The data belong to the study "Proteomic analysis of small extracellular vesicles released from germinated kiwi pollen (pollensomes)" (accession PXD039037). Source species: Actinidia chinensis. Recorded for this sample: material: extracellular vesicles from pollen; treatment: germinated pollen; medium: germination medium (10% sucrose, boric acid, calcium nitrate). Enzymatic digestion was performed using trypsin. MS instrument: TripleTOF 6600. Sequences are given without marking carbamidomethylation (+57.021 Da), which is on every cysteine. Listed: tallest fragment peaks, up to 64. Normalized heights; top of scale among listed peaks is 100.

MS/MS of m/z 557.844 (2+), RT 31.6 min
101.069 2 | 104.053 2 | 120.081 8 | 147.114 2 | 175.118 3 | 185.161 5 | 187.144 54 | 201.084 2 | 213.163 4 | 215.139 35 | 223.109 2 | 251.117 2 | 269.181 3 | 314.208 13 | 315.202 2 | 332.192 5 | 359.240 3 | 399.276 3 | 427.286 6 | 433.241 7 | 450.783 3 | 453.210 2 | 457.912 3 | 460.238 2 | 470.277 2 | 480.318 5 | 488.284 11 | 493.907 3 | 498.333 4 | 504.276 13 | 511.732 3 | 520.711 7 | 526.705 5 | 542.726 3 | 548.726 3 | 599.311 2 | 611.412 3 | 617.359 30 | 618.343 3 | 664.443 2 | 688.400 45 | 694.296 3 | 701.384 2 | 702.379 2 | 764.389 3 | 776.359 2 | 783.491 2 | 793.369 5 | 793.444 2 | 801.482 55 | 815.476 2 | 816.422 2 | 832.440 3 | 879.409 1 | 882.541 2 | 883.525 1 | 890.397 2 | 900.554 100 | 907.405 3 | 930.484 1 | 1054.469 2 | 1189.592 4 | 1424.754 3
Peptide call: TIVLALATGQK [secure, 99%]
Chemical formula: C50H91N13O15 | Monoisotopic mass: 1113.6758 Da | Bonds covered: 8 of 10 | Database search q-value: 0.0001 | Order taken from the database: T1-I2, G9-Q10
Ion assignments: y9 900.554 | y8 801.482 | a2 187.144 | y7 688.400 | b2 215.139 | y6 617.359 | y5 504.276 | b3 314.208 | y4 433.241 | b4 427.286 | y3 332.192 | b5-H2O 480.318 | b5 498.333 | y9^2 450.783 | b6 611.412 | b7-H2O 664.443 | b8 783.491 | y1 147.114 | y9-H2O 882.541 | y9-NH3 883.525